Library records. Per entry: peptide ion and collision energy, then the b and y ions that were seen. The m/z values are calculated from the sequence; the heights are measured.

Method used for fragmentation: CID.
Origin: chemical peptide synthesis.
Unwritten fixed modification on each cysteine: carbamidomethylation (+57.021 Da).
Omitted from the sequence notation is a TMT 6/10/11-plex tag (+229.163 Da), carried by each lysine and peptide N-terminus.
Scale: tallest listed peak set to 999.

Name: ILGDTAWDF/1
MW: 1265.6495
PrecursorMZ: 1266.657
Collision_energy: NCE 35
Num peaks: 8
456.338 70 b2
513.360 30 b3
628.387 430 b4
729.434 140 b5
800.472 360 b6
924.410 40 y8
986.551 300 b7
1101.578 999 b8

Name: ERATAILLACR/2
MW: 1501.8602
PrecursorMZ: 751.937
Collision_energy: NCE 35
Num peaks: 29
316.681 20 y5(2+)
335.150 30 y2
359.213 80 b1
379.722 20 b5(2+)
406.187 60 y3
408.742 10 y7(2+)
436.264 80 b6(2+)
459.266 20 y8(2+)
492.806 190 b7(2+)
515.314 190 b2
519.271 80 y4
549.348 260 b8(2+)
572.835 999 y10(2+)
584.866 350 b9(2+)
586.351 50 b3
632.355 90 y5
664.882 270 b10(2+)
687.399 90 b4
745.439 120 y6
758.436 50 b5
816.476 90 y7
871.520 190 b6
917.524 140 y8
984.604 190 b7
988.561 410 y9
1097.688 190 b8
1144.662 70 y10
1168.725 270 b9
1328.756 230 b10

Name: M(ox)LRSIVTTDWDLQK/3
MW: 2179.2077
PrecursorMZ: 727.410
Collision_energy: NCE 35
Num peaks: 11
376.276 250 y1
473.291 62 b6(2+)
504.334 250 y2
617.418 437 y3
618.327 125 y8(2+)
631.852 999 b9(2+)
732.445 125 y4
782.406 749 b11(2+)
838.948 187 b12(2+)
902.512 125 y13(2+)
918.525 437 y5

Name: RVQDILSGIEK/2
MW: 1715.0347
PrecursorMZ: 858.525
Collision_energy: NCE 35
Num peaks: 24
376.276 260 y1
386.271 60 b1
485.340 30 b2
505.318 120 y2
549.827 10 b8(2+)
606.369 20 b9(2+)
613.398 90 b3
616.358 30 y9(2+)
618.402 40 y3
670.890 50 b10(2+)
675.424 110 y4
728.425 999 b4
762.456 140 y5
841.509 260 b5
875.540 90 y6
954.593 70 b6
988.624 879 y7
1041.625 40 b7
1098.647 30 b8
1103.651 90 y8
1211.731 80 b9
1231.710 30 y9
1330.778 90 y10
1340.774 210 b10

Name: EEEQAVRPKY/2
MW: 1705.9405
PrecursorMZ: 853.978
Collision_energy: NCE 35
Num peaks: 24
359.213 194 b1
446.284 28 y5(2+)
481.803 42 y6(2+)
488.255 430 b2
536.285 139 b7(2+)
539.339 28 y2
545.832 236 y7(2+)
584.812 42 b8(2+)
610.353 236 y8(2+)
617.298 416 b3
636.392 999 y3
674.875 805 y9(2+)
745.357 278 b4
763.441 791 b9(2+)
792.493 624 y4
816.394 375 b5
891.561 166 y5
915.462 319 b6
962.598 333 y6
1071.563 486 b7
1090.657 402 y7
1168.616 42 b8
1219.700 278 y8
1348.742 180 y9

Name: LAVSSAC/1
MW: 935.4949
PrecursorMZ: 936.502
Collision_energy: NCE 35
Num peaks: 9
343.254 310 b1
414.291 689 b2
424.150 30 y4
513.360 749 b3
523.218 40 y5
594.255 110 y6
600.392 569 b4
687.424 699 b5
758.461 999 b6

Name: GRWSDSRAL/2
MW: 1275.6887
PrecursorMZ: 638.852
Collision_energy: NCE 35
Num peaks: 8
416.219 40 b5(2+)
443.293 20 b2
446.272 999 y4
537.786 120 b7(2+)
561.299 30 y5
573.304 70 b8(2+)
831.431 999 b5
834.410 30 y7

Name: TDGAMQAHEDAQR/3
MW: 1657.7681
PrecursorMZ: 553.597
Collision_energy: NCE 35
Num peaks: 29
175.119 90 y1
303.178 50 y2
309.646 10 y5(2+)
331.218 40 b1
374.215 679 y3
378.175 769 y6(2+)
413.694 160 y7(2+)
446.245 549 b2
477.723 120 y8(2+)
489.242 500 y4
503.266 110 b3
521.253 539 b8(2+)
543.243 190 y9(2+)
574.303 999 b4
578.762 40 y10(2+)
585.774 460 b9(2+)
607.273 549 y11(2+)
618.284 979 y5
643.288 989 b10(2+)
664.786 150 y12(2+)
678.806 170 b11(2+)
705.344 470 b5
742.836 290 b12(2+)
755.343 789 y6
826.380 410 y7
833.402 360 b6
904.440 599 b7
954.439 70 y8
1041.499 10 b8